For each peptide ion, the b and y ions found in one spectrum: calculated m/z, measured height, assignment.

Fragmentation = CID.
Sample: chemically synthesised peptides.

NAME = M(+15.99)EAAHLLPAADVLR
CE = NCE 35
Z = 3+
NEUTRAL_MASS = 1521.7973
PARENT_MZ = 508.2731
m/z & RA [%] & Ion \\
175.119 & 1 & y1 \\
251.653 & 1 & y4(2+) \\
277.085 & 1 & b2 \\
278.613 & 1 & b5(2+) \\
287.171 & 1 & y5(2+) \\
288.203 & 1 & y2 \\
322.690 & 1 & y6(2+) \\
335.155 & 19 & b6(2+) \\
348.122 & 1 & b3 \\
371.216 & 100 & y7(2+) \\
387.271 & 4 & y3 \\
391.697 & 44 & b7(2+) \\
419.159 & 1 & b4 \\
427.758 & 4 & y8(2+) \\
440.223 & 3 & b8(2+) \\
475.742 & 5 & b9(2+) \\
484.300 & 1 & y9(2+) \\
502.298 & 5 & y4 \\
511.260 & 1 & b10(2+) \\
552.830 & 1 & y10(2+) \\
556.218 & 4 & b5 \\
568.774 & 2 & b11(2+) \\
573.336 & 10 & y5 \\
588.348 & 1 & y11(2+) \\
618.308 & 1 & b12(2+) \\
623.867 & 7 & y12(2+) \\
644.373 & 6 & y6 \\
669.302 & 11 & b6 \\
674.850 & 1 & b13(2+) \\
688.388 & 1 & y13(2+) \\
741.425 & 58 & y7 \\
782.387 & 35 & b7 \\
854.509 & 1 & y8 \\
879.439 & 1 & b8 \\
950.476 & 1 & b9 \\
967.594 & 1 & y9 \\
1021.514 & 1 & b10 \\
1136.541 & 1 & b11 \\
1235.609 & 1 & b12 \\
//

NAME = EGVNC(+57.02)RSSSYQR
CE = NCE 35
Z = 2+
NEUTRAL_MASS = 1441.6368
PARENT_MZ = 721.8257
m/z & RA [%] & Ion \\
286.140 & 4 & b3 \\
303.178 & 2 & y2 \\
364.172 & 1 & y6(2+) \\
400.183 & 1 & b4 \\
402.177 & 1 & b7(2+) \\
442.223 & 1 & y7(2+) \\
466.241 & 4 & y3 \\
522.238 & 4 & y8(2+) \\
553.273 & 8 & y4 \\
579.259 & 2 & y9(2+) \\
640.305 & 11 & y5 \\
657.304 & 100 & y11(2+) \\
716.314 & 4 & b6 \\
727.337 & 6 & y6 \\
803.346 & 4 & b7 \\
883.438 & 1 & y7 \\
890.378 & 2 & b8 \\
977.411 & 3 & b9 \\
1043.469 & 1 & y8 \\
1140.474 & 11 & b10 \\
1157.512 & 1 & y9 \\
1268.532 & 12 & b11 \\
//

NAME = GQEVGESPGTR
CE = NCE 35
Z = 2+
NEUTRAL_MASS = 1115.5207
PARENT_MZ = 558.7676
m/z & RA [%] & Ion \\
175.119 & 1 & y1 \\
186.087 & 16 & b2 \\
259.140 & 1 & y5(2+) \\
276.167 & 1 & y2 \\
315.130 & 25 & b3 \\
323.661 & 1 & y6(2+) \\
333.188 & 1 & y3 \\
352.172 & 1 & y7(2+) \\
401.706 & 1 & y8(2+) \\
414.198 & 30 & b4 \\
430.241 & 40 & y4 \\
466.228 & 7 & y9(2+) \\
471.220 & 6 & b5 \\
517.273 & 44 & y5 \\
530.257 & 1 & y10(2+) \\
600.262 & 18 & b6 \\
646.315 & 16 & y6 \\
687.294 & 19 & b7 \\
703.337 & 100 & y7 \\
784.347 & 2 & b8 \\
802.405 & 43 & y8 \\
841.369 & 1 & b9 \\
931.448 & 30 & y9 \\
942.416 & 2 & b10 \\
//

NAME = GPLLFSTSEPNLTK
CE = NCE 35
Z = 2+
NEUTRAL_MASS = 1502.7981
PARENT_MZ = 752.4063
m/z & RA [%] & Ion \\
248.160 & 1 & y2 \\
268.166 & 15 & b3 \\
361.245 & 2 & y3 \\
381.250 & 43 & b4 \\
445.235 & 1 & y8(2+) \\
475.287 & 1 & y4 \\
488.751 & 1 & y9(2+) \\
528.318 & 84 & b5 \\
562.285 & 3 & y10(2+) \\
572.340 & 67 & y5 \\
615.350 & 25 & b6 \\
618.827 & 6 & y11(2+) \\
675.369 & 3 & y12(2+) \\
701.383 & 30 & y6 \\
716.398 & 41 & b7 \\
723.896 & 8 & y13(2+) \\
788.415 & 34 & y7 \\
803.430 & 20 & b8 \\
889.463 & 35 & y8 \\
932.472 & 72 & b9 \\
976.495 & 98 & y9 \\
1029.525 & 3 & b10 \\
1123.563 & 100 & y10 \\
1143.568 & 6 & b11 \\
1236.647 & 17 & y11 \\
1256.652 & 5 & b12 \\
1357.700 & 3 & b13 \\
1446.784 & 1 & y13 \\
//

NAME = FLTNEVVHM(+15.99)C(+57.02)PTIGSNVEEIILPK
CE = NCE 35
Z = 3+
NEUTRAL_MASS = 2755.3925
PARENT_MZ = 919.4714
m/z & RA [%] & Ion \\
261.160 & 1 & b2 \\
292.213 & 1 & y5(2+) \\
357.250 & 12 & y3 \\
362.207 & 1 & b3 \\
421.255 & 1 & y7(2+) \\
470.334 & 6 & y4 \\
470.748 & 6 & b8(2+) \\
476.250 & 1 & b4 \\
527.811 & 1 & y9(2+) \\
544.266 & 5 & b9(2+) \\
571.327 & 5 & y10(2+) \\
583.418 & 4 & y5 \\
605.293 & 5 & b5 \\
624.281 & 7 & b10(2+) \\
656.380 & 6 & y12(2+) \\
672.807 & 3 & b11(2+) \\
704.361 & 5 & b6 \\
712.460 & 7 & y6 \\
723.331 & 14 & b12(2+) \\
755.430 & 26 & y14(2+) \\
779.873 & 23 & b13(2+) \\
803.430 & 10 & b7 \\
808.384 & 9 & b14(2+) \\
841.503 & 29 & y7 \\
851.900 & 15 & b15(2+) \\
908.921 & 10 & b16(2+) \\
908.963 & 10 & y16(2+) \\
940.489 & 16 & b8 \\
940.571 & 16 & y8 \\
977.492 & 16 & y17(2+) \\
1054.614 & 15 & y9 \\
1076.561 & 7 & y19(2+) \\
1141.082 & 4 & y20(2+) \\
1141.646 & 23 & y10 \\
1144.040 & 11 & b20(2+) \\
1198.668 & 100 & y11 \\
1248.627 & 49 & y22(2+) \\
1257.124 & 59 & b22(2+) \\
1305.169 & 10 & y23(2+) \\
1305.651 & 10 & b23(2+) \\
1311.752 & 8 & y12 \\
1344.608 & 1 & b11 \\
1412.800 & 4 & y13 \\
1445.655 & 4 & b12 \\
1509.852 & 4 & y14 \\
1558.739 & 3 & b13 \\
1615.761 & 1 & b14 \\
1915.904 & 1 & b17 \\
//

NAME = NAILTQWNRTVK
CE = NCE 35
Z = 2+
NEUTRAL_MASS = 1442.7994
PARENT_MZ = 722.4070
m/z & RA [%] & Ion \\
246.181 & 5 & y2 \\
299.171 & 72 & b3 \\
347.229 & 7 & y3 \\
402.230 & 1 & y6(2+) \\
412.255 & 15 & b4 \\
466.259 & 4 & y7(2+) \\
503.330 & 15 & y4 \\
513.303 & 9 & b5 \\
516.783 & 16 & y8(2+) \\
549.296 & 11 & b9(2+) \\
573.325 & 32 & y9(2+) \\
599.820 & 10 & b10(2+) \\
617.373 & 33 & y5 \\
629.867 & 73 & y10(2+) \\
641.362 & 9 & b6 \\
649.354 & 5 & b11(2+) \\
665.385 & 27 & y11(2+) \\
803.452 & 65 & y6 \\
827.441 & 8 & b7 \\
931.511 & 46 & y7 \\
941.484 & 3 & b8 \\
1032.558 & 100 & y8 \\
1097.585 & 16 & b9 \\
1145.643 & 83 & y9 \\
1198.633 & 22 & b10 \\
1258.727 & 9 & y10 \\
1297.701 & 64 & b11 \\
1329.764 & 1 & y11 \\
//

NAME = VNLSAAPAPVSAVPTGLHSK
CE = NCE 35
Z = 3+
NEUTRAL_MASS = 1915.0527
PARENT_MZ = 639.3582
m/z & RA [%] & Ion \\
186.106 & 1 & y3(2+) \\
214.119 & 9 & b2 \\
234.145 & 1 & y2 \\
271.158 & 1 & y5(2+) \\
327.203 & 10 & b3 \\
370.208 & 4 & y7(2+) \\
371.204 & 1 & y3 \\
414.235 & 5 & b4 \\
419.743 & 1 & y8(2+) \\
455.261 & 1 & y9(2+) \\
484.288 & 1 & y4 \\
485.272 & 6 & b5 \\
498.777 & 1 & y10(2+) \\
541.309 & 1 & y5 \\
548.311 & 1 & y11(2+) \\
556.309 & 14 & b6 \\
596.838 & 6 & y12(2+) \\
632.356 & 1 & y13(2+) \\
642.357 & 1 & y6 \\
653.362 & 1 & b7 \\
680.883 & 100 & y14(2+) \\
724.399 & 1 & b8 \\
739.410 & 24 & y7 \\
821.452 & 1 & b9 \\
838.478 & 2 & y8 \\
885.481 & 1 & b19(2+) \\
909.515 & 4 & y9 \\
920.520 & 1 & b10 \\
996.547 & 2 & y10 \\
1007.552 & 1 & b11 \\
1078.589 & 3 & b12 \\
1095.616 & 1 & y11 \\
1177.658 & 1 & b13 \\
1192.668 & 1 & y12 \\
1263.706 & 1 & y13 \\
1360.758 & 1 & y14 \\
1375.758 & 1 & b15 \\
//

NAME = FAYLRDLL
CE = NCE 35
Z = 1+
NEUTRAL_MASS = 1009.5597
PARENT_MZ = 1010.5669
m/z & RA [%] & Ion \\
360.213 & 1 & y3 \\
382.176 & 13 & b3 \\
495.260 & 6 & b4 \\
516.314 & 5 & y4 \\
629.398 & 6 & y5 \\
651.361 & 32 & b5 \\
766.388 & 100 & b6 \\
792.461 & 12 & y6 \\
863.499 & 5 & y7 \\
879.472 & 38 & b7 \\
//

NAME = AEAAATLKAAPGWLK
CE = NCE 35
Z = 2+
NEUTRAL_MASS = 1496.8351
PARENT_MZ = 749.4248
m/z & RA [%] & Ion \\
260.197 & 9 & y2 \\
272.124 & 10 & b3 \\
343.161 & 10 & b4 \\
378.716 & 1 & b8(2+) \\
414.198 & 7 & b5 \\
414.235 & 7 & b9(2+) \\
446.276 & 4 & y3 \\
492.305 & 1 & y9(2+) \\
498.280 & 4 & b11(2+) \\
503.298 & 5 & y4 \\
515.246 & 5 & b6 \\
526.790 & 2 & b12(2+) \\
542.829 & 7 & y10(2+) \\
578.348 & 11 & y11(2+) \\
600.350 & 100 & y5 \\
613.866 & 21 & y12(2+) \\
619.830 & 6 & b13(2+) \\
628.330 & 16 & b7 \\
649.385 & 65 & y13(2+) \\
671.388 & 38 & y6 \\
676.372 & 9 & b14(2+) \\
713.906 & 6 & y14(2+) \\
742.425 & 67 & y7 \\
756.425 & 2 & b8 \\
827.462 & 31 & b9 \\
870.520 & 60 & y8 \\
898.499 & 62 & b10 \\
983.604 & 38 & y9 \\
995.552 & 1 & b11 \\
1052.573 & 5 & b12 \\
1084.651 & 44 & y10 \\
1155.688 & 21 & y11 \\
1226.726 & 3 & y12 \\
1238.653 & 20 & b13 \\
1297.763 & 5 & y13 \\
1351.737 & 17 & b14 \\
//

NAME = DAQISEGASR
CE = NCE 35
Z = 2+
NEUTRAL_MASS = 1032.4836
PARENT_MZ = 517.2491
m/z & RA [%] & Ion \\
175.119 & 2 & y1 \\
187.071 & 5 & b2 \\
260.130 & 1 & y5(2+) \\
262.151 & 15 & y2 \\
303.646 & 1 & y6(2+) \\
315.130 & 37 & b3 \\
333.188 & 5 & y3 \\
360.188 & 1 & y7(2+) \\
390.210 & 31 & y4 \\
424.217 & 45 & y8(2+) \\
428.214 & 47 & b4 \\
459.736 & 2 & y9(2+) \\
606.284 & 100 & y6 \\
644.289 & 10 & b6 \\
701.310 & 5 & b7 \\
719.368 & 54 & y7 \\
772.347 & 11 & b8 \\
847.427 & 4 & y8 \\
859.379 & 4 & b9 \\
918.464 & 1 & y9 \\
//